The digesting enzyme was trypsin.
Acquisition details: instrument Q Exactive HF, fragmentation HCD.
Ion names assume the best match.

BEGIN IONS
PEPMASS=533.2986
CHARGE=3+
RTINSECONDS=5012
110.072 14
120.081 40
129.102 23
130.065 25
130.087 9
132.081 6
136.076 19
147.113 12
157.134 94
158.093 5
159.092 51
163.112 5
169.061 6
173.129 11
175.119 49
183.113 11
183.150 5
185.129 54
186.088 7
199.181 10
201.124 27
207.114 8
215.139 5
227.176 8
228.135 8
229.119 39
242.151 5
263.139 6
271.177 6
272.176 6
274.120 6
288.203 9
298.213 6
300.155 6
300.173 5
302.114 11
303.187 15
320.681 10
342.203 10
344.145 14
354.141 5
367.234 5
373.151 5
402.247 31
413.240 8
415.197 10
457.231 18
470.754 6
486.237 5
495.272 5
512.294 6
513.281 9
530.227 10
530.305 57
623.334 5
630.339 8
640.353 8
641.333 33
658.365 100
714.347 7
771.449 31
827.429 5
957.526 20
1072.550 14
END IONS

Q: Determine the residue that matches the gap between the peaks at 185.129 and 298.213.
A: For a gap of 113.084, the match is leucine or isoleucine (L/I), with residue mass 113.084.

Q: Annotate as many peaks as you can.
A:
| m/z | ion |
|---|---|
| 175.12 | y1 |
| 288.20 | y2 |
| 402.25 | y3 |
| 530.31 | y4 |
| 658.37 | y5 |
| 771.45 | y6 |
| 957.53 | y7 |
| 1072.55 | y8 |
| 185.13 | b2 |
| 298.21 | b3 |
| 413.24 | b4 |
| 827.43 | b7 |
| 158.09 | y1-17 |
| 271.18 | y2-17 |
| 512.29 | y4-18 |
| 513.28 | y4-17 |
| 641.33 | y5-17 |
| 470.75 | y7-17^2 |
| 157.13 | a2 |
| 199.18 | LL-28 internal |
| 201.12 | LD-28 internal |
| 227.18 | LL internal |
| 228.14 | NI internal |
| 229.12 | LD internal |
| 242.15 | LQ internal |
| 272.18 | WL-28 internal |
| 274.12 | DW-28 internal |
| 300.17 | WL internal |
| 302.11 | DW internal |
| 342.20 | LLD internal |
| 344.15 | DLD internal |
| 415.20 | LDW internal |
| 457.23 | LDLD internal |
| 530.23 | DLDW internal |
| 159.09 | immonium W |

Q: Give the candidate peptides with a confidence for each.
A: ALLDLDWLQQNIR
Confidence: almost certain